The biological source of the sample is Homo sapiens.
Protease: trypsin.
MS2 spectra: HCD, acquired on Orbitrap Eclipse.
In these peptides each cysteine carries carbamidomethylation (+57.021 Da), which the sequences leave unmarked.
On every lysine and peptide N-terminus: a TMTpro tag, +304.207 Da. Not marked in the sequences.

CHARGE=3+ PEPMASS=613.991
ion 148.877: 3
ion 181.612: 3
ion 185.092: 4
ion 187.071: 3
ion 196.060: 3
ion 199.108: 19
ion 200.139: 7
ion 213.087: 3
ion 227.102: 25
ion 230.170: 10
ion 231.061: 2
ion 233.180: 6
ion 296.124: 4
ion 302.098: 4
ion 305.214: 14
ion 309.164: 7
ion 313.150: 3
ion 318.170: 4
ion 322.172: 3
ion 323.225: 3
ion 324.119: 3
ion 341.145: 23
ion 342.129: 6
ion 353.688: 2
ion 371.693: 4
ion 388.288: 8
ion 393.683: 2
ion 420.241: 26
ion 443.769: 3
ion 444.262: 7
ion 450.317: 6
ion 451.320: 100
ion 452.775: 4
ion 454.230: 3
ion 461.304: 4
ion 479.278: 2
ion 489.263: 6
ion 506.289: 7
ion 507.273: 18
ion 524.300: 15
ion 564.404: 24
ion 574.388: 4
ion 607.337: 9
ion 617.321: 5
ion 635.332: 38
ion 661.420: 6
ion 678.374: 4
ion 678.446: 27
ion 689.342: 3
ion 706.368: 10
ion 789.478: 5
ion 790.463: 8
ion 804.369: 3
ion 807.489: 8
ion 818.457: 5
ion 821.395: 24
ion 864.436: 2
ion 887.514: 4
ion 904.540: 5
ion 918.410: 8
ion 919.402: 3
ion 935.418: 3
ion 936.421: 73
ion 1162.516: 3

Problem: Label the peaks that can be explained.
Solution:
451.32	y1
564.40	y2
678.45	y3
807.49	y4
904.54	y5
452.78	y5^2
420.24	b1
507.27	b2
635.33	b3
706.37	b4
821.40	b5
936.42	b6
1162.52	b8
661.42	y3-NH3
789.48	y4-H2O
790.46	y4-NH3
887.51	y5-NH3
443.77	y5-H2O^2
444.26	y5-NH3^2
489.26	b2-H2O
617.32	b3-H2O
689.34	b4-NH3
804.37	b5-NH3
918.41	b6-H2O
919.40	b6-NH3
479.28	a2
607.34	a3
678.37	a4
185.09	int DP-CO
187.07	int AD
199.11	int PE-CO
213.09	int DP
227.10	int PE
231.06	int DD
302.10	int ADD
324.12	int DPE-H2O
341.15	int PEN
342.13	int DPE
454.23	int PENI
305.21	whole tag

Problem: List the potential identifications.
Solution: DSQADDPENIK
Confidence in the match: high

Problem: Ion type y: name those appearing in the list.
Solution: y1, y2, y3, y4 and y5.

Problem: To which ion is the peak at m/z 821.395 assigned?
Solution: m/z 821.395 is due to b5, that is, the first 5 residues (DSQAD), charge 1+.

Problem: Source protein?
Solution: Eukaryotic translation initiation factor 4 gamma 3 (EIF4G3, O43432), residues 740 to 750.

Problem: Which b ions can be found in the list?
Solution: b1, b2, b3, b4, b5, b6 and b8.